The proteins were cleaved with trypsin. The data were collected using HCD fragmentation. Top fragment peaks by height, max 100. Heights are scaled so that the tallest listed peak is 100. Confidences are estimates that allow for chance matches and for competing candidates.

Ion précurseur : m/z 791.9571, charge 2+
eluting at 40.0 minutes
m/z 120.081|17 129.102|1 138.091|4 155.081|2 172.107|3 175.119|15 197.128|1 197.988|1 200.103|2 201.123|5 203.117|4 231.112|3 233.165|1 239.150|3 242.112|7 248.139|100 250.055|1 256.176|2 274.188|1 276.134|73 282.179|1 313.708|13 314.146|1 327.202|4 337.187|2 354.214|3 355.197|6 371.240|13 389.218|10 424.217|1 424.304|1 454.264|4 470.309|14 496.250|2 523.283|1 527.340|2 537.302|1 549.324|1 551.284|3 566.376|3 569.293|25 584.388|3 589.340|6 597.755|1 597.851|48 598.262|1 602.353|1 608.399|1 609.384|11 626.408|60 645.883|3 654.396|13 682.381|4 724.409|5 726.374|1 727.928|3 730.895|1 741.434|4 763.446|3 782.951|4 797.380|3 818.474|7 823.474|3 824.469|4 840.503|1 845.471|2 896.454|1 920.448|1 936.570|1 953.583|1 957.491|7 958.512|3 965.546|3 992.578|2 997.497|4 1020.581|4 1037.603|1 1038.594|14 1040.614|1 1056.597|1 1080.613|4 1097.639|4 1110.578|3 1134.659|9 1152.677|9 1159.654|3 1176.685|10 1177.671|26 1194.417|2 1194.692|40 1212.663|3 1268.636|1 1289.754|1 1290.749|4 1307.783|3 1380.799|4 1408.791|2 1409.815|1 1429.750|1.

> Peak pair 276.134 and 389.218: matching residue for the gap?
The residue matching the gap of 113.084 is leucine or isoleucine (L/I), residue mass 113.084.

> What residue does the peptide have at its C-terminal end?
Arginine, symbol R.

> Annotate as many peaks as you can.
175.12: y1 | 274.19: y2 | 371.24: y3 | 527.34: y4 | 626.41: y5 | 741.43: y6 | 840.50: y7 | 953.58: y8 | 1040.61: y9 | 1097.64: y10 | 549.32: y10²⁺ | 1194.69: y11 | 597.85: y11²⁺ | 1307.78: y12 | 654.40: y12²⁺ | 727.93: y13²⁺ | 276.13: b2 | 389.22: b3 | 957.49: b9 | 1212.66: b11 | 1408.79: b13 | 256.18: y2-H2O | 354.21: y3-NH3 | 609.38: y5-NH3 | 724.41: y6-NH3 | 823.47: y7-NH3 | 936.57: y8-NH3 | 1080.61: y10-NH3 | 1176.69: y11-H2O | 1177.67: y11-NH3 | 589.34: y11-NH3²⁺ | 1289.75: y12-H2O | 1290.75: y12-NH3 | 645.88: y12-NH3²⁺ | 824.47: b8-H2O | 248.14: a2 | 1380.80: a13 | 782.95: p-H2O²⁺ | 155.08: internal PG | 197.13: internal PV | 201.12: internal SL | 242.11: internal PGS | 355.20: internal LPGS | 454.26: internal PGSLV | 569.29: internal PGSLVD | 120.08: imm(F)

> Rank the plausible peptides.
#1 (cam)-AFLPGSLVDVRPVR: 0.85
#2 something unlisted: 0.15

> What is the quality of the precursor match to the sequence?
Calculated m/z: 791.9568; error: +0.3 ppm.

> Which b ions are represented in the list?
b2, b3, b9, b11 and b13.

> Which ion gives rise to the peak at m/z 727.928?
Ion: y13²⁺. m/z: 727.928. Corresponds to the last 13 residues (FLPGSLVDVRPVR), charge 2+.

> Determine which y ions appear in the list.
y1, y2, y3, y4, y5, y6, y7, y8, y9, y10, y11, y12 and y13.